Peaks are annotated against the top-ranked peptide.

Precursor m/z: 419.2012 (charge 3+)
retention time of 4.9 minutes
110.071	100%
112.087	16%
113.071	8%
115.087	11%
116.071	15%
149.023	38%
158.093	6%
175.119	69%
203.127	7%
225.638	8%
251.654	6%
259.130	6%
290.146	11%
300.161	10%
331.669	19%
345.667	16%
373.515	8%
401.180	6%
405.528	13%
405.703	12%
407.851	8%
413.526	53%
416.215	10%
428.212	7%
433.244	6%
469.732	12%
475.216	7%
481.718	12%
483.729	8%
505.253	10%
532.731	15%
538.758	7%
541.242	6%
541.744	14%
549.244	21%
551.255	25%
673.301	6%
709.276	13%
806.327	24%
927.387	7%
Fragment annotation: 110.071 H immonium; 112.087 R-17 immonium; 158.093 y1-17; 175.119 y1; 225.638 b3^2; 290.146 y2; 345.667 b5-17^2; 373.515 y8^3; 401.180 y3-17; 413.526 p-17^3; 433.244 b3-17; 475.216 b7-17^2; 481.718 y7^2; 483.729 b7^2; 532.731 b8-17^2; 541.242 b8^2; 549.244 y4; 551.255 y8-17^2; 709.276 y5; 806.327 y6
What it could be:
1. HRRPC[+57.0215]MQDR (prob. 0.99)
Modified residues: carbamidomethylation on C5 | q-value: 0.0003

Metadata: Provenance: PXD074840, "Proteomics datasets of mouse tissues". In terms of species, the sample is from Mus musculus. Sample conditions: strain: C57BL/6N; sex: male and female mixed in TMT set. Peptides were generated by digestion with trypsin. The spectra come from Orbitrap Exploris 240, and fragmentation was by HCD.